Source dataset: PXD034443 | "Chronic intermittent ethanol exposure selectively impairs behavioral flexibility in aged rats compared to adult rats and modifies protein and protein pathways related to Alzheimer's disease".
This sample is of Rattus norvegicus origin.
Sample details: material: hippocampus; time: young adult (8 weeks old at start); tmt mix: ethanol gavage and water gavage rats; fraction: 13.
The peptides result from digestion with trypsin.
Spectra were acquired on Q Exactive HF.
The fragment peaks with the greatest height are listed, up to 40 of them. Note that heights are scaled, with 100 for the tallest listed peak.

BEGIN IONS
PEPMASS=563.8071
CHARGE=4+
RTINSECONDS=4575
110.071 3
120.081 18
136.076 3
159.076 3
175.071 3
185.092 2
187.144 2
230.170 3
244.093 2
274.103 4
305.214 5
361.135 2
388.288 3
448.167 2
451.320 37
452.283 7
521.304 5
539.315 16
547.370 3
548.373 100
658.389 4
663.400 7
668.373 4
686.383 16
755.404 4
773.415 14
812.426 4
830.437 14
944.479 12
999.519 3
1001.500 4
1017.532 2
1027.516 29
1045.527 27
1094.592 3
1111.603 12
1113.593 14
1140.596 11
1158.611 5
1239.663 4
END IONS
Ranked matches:
- [+304.2071]-FSFSGNTLVSSSADPK[+304.2071] [0.99]
Elemental formula: C88[13C]14H160N20[15N]4O32; Calculated mass: 2251.1982 Da; Observed mass: 2251.199 Da; Order not shown by the fragments: V9-A13
Explained peaks: 120.081 -> imm. F | 159.076 -> internal SA | 175.071 -> internal SS | 274.103 -> internal SAD | 305.214 -> intact tag | 361.135 -> internal SSAD | 451.320 -> y1 | 452.283 -> b1 | 521.304 -> b2-H2O | 539.315 -> b2 | 548.373 -> y2 | 658.389 -> a3 | 663.400 -> y3 | 668.373 -> b3-H2O | 686.383 -> b3 | 755.404 -> b4-H2O | 773.415 -> b4 | 812.426 -> b5-H2O | 830.437 -> b5 | 944.479 -> b6 | 1017.532 -> a7 | 1027.516 -> b7-H2O | 1045.527 -> b7 | 1094.592 -> y8 | 1140.596 -> b8-H2O | 1158.611 -> b8 | 1239.663 -> b9-H2O